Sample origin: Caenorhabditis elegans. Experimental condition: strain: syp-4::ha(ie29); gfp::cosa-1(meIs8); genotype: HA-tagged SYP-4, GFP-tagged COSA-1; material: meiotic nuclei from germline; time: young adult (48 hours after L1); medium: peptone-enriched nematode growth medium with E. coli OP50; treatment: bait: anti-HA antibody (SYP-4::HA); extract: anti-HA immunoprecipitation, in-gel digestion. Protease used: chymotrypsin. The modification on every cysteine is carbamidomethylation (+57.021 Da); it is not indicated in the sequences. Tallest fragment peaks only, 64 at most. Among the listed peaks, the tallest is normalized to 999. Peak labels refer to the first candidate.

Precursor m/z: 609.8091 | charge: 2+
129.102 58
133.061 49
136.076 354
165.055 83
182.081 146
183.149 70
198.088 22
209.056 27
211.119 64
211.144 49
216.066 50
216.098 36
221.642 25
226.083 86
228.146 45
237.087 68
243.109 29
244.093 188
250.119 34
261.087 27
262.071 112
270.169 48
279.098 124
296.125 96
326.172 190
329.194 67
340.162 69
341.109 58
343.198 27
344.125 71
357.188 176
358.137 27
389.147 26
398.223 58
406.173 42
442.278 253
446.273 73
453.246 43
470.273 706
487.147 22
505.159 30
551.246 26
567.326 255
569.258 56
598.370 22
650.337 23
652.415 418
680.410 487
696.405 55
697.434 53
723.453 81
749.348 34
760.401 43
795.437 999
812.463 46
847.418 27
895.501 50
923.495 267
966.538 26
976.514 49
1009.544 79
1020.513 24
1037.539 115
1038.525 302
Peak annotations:
182.081	y(1)
296.125	y(2)
749.348	y(6)
228.146	b(2)
357.188	b(3)
470.273	b(4)
567.326	b(5)
680.410	b(6)
795.437	b(7)
398.223	b(7)++
923.495	b(8)
1037.539	b(9)
279.098	y(2)-NH3
406.173	y(3)-H2O
211.119	b(2)-NH3
340.162	b(3)-NH3
453.246	b(4)-NH3
1020.513	b(9)-NH3
329.194	a(3)
442.278	a(4)
652.415	a(6)
895.501	a(8)
1009.544	a(9)
183.149	LP-CO internal
211.144	LP internal
216.098	DQ-CO internal
243.109	QN internal
244.093	DQ internal
326.172	PLD internal
358.137	DQN internal
136.076	immonium Y
Interpretation: ARELPLDQNY - 99%
Modifications: none; Molecular formula: C53H83N15O18; Precursor error: -0.3 ppm; Cleavages seen: 8 of 9; Protein match: Small ribosomal subunit protein uS15m (mrps-15, Q9NAP9); Neutral mass: 1217.604 Da